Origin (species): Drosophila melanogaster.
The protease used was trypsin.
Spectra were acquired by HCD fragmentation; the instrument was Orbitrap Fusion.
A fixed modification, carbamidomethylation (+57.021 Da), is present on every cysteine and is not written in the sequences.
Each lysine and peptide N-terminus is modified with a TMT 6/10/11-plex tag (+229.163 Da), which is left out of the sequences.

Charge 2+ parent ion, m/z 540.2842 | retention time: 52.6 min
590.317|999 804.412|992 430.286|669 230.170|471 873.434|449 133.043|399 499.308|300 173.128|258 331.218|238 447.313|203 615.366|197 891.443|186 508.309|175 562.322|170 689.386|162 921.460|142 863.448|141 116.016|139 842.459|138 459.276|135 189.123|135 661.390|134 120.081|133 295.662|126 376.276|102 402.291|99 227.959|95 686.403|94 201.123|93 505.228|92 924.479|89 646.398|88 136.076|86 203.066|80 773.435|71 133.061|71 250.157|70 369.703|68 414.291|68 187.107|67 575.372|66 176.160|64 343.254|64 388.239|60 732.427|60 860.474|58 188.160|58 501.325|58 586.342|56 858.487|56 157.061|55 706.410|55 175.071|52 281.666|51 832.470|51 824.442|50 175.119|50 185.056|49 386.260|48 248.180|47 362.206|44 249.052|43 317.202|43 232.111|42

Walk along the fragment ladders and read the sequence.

The neutral mass of the precursor (m/z 540.2842, 2+) is 1078.554 Da.

The b ions, taken from the N-terminus, build up from a proton (1.007):
b1 331.218: +330.211 = T with the terminal +229.16
b2 430.286: +99.068 = V
b3 590.317: +160.031 = C(+57.02)
b4 689.386: +99.069 = V
b5 804.412: +115.026 = D
b6 891.443: +87.031 = S
Gap from the last b ion to MH+ - H2O: 170.11 = tentatively A + V, or G + L/I, order unknown

Combined: TVCVDS{170.11}. These steps give only the mass of each gap.

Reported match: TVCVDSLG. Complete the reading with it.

The gap of 170.11 is LG, calculated 170.106.
Whole peptide: calculated 1078.553 Da, measured 1078.554.

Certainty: good, 95%
Peak assignments: 133.043 C(cam) immonium, 173.128 internal SL-CO, 175.071 internal DS-CO, 185.056 internal DS-H2O, 189.123 y2, 201.123 internal SL, 203.066 internal DS, 230.170 intact tag, 331.218 b1, 402.291 a2, 430.286 b2, 562.322 a3, 590.317 b3, 661.390 a4, 689.386 b4, 804.412 b5, 863.448 a6, 873.434 b6-H2O, 891.443 b6